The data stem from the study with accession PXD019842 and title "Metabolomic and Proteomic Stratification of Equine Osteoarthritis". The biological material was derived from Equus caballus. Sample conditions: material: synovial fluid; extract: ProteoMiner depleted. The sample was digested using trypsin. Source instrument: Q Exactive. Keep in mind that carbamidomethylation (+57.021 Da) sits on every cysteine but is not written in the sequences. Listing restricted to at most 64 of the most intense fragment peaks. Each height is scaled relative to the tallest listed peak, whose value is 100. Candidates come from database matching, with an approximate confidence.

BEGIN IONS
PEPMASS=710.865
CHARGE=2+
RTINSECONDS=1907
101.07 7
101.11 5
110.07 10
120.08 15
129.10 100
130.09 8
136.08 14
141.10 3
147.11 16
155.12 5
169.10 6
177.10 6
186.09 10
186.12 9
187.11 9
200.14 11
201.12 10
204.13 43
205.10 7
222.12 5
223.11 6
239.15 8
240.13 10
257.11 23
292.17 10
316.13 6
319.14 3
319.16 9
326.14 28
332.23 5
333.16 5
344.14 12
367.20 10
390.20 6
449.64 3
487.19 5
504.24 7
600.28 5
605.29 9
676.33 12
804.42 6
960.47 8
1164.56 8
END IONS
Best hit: KQGFGNIATNADGK, probability 99%
PTMs: none
Chemical formula: C60H97N19O21
Theoretical neutral mass: 1419.7106 Da
Explained intensity: 59%
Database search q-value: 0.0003
Protein: Fibrinogen beta chain (FGB, F6PH38)
Protein positions: 304-317
Taxon: Equus caballus
Observed mass: 1419.715 Da
Termini: one end was not made by the enzyme
Order not shown by the fragments: K1-Q2, G3-F4, G5-I7
Peak labels: imm Q = 101.07; a1+ = 101.11; imm F = 120.08; y1-H2O+ = 129.10; y1-NH3+ = 130.09; y1+ = 147.11; y2-H2O+ = 186.12; y2-NH3+ = 187.11; y2+ = 204.13; b2-H2O+ = 239.15; b2-NH3+ = 240.13; internal FGN = 319.14; y3+ = 319.16; internal QGF = 333.16; y4+ = 390.20; y5+ = 504.24; y6+ = 605.29; y7+ = 676.33; y10+ = 960.47; y12+ = 1164.56